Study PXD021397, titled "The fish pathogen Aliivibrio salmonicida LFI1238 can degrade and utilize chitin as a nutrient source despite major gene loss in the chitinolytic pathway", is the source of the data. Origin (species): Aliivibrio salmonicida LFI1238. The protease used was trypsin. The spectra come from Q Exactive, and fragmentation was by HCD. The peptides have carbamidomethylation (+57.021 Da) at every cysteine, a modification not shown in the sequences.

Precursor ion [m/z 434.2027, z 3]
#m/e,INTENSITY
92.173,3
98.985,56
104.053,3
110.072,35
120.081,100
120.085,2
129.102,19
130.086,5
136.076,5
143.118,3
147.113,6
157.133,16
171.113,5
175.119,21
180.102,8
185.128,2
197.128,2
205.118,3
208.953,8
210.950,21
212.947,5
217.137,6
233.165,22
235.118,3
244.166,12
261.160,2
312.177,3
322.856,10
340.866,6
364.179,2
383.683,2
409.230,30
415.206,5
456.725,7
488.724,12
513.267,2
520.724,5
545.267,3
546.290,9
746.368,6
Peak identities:
| m/z | ion |
|---|---|
| 175.119 | y1 |
| 312.177 | y2 |
| 409.230 | y3 |
| 205.118 | y3 2+ |
| 546.290 | y4 |
| 746.368 | y6 |
| 520.724 | y8 2+ |
| 261.160 | b2 |
| 488.724 | y8-CH4SO 2+ |
| 233.165 | a2 |
| 235.118 | internal HP |
| 104.053 | imm M |
| 110.072 | imm H |
| 120.081 | imm F |
First choice: FLM(+15.99)M(+15.99)AEHPHR (0.99)
Molecular formula: C56H85N17O15S2 | Calculated mass: 1299.5852 Da | Precursor mass error: +0.8 ppm | Intensity explained: 53% | Bond coverage: 6 of 9 | Neutral mass: 1299.586 Da | Order taken from the database: F1-L2, A5-E6